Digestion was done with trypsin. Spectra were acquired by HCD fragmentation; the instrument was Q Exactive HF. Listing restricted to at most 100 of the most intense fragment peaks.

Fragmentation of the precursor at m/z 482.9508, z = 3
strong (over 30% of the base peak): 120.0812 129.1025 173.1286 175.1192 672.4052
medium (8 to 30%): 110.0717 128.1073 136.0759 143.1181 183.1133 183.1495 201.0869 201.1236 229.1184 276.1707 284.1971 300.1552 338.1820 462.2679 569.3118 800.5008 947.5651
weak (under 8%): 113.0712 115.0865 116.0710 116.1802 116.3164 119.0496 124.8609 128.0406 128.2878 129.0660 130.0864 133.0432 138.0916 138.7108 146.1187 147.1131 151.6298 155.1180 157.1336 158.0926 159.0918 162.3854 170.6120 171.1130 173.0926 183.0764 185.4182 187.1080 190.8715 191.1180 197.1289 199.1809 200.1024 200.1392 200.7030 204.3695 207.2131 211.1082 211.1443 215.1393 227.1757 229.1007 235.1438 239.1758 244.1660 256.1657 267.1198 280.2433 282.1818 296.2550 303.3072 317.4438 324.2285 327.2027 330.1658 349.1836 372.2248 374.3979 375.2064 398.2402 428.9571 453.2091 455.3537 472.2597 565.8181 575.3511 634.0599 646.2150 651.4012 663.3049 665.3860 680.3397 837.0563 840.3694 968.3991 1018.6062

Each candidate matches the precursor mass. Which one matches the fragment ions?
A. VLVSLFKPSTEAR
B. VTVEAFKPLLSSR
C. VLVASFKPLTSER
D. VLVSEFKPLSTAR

Answer: B
b and y ion matches: 1 for A, 9 for B, 1 for C and 1 for D.

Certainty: 99%
Marked peaks:
120.0812	imm F
158.0926	y1-NH3
173.1286	a2
175.1192	y1
183.1133	b2-H2O
201.1236	b2
282.1818	b3-H2O
300.1552	int VEA
324.2285	int PLL
330.1658	int TVE
349.1836	y3
462.2679	y4
565.8181	y10-NH3^2+
575.3511	y5
665.3860	y12-H2O^2+
672.4052	y6
800.5008	y7
947.5651	y8
1018.6062	y9